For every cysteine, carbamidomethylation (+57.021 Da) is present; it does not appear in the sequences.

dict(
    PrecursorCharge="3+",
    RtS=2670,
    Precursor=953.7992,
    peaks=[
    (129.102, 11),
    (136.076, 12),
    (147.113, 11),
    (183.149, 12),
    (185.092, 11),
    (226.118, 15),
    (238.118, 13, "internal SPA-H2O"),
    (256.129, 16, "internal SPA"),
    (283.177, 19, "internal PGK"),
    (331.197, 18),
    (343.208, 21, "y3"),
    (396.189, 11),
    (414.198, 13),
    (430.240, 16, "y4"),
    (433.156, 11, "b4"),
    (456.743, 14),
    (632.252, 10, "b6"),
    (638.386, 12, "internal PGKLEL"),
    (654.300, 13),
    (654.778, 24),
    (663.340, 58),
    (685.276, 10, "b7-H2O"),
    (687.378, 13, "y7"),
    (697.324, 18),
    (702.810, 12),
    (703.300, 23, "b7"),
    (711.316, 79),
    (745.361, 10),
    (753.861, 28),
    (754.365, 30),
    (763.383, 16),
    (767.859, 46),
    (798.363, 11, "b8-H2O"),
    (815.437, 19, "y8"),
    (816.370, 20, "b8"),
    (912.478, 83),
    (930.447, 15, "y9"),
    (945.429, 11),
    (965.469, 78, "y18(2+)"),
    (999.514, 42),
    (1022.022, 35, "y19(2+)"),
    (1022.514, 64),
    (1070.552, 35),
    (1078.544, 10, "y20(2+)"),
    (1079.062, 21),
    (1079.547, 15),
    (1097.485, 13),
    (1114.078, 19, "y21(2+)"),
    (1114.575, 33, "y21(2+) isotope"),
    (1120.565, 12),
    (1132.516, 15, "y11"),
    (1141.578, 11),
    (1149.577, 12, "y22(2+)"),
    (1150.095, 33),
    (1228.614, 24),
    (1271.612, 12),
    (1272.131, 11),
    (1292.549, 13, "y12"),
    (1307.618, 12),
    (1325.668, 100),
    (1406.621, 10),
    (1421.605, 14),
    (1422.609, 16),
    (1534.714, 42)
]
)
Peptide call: TSEDQAAILPGKLELCSDDQGSLSPAR as its M+1 isotope (0.90)
Explained intensity: 30%
Precursor neutral mass: 2858.376 Da (M+1 peak)

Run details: The biological material was derived from Homo sapiens. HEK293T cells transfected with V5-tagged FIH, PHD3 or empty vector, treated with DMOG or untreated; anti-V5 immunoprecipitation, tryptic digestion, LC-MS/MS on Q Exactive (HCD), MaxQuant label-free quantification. Sample conditions: strain: HEK293T; medium: DMEM with 10% fetal calf serum and 2 mM glutamine; method: Q Exactive, HCD, label-free. The proteins had been digested by trypsin. Peptides were fragmented with HCD.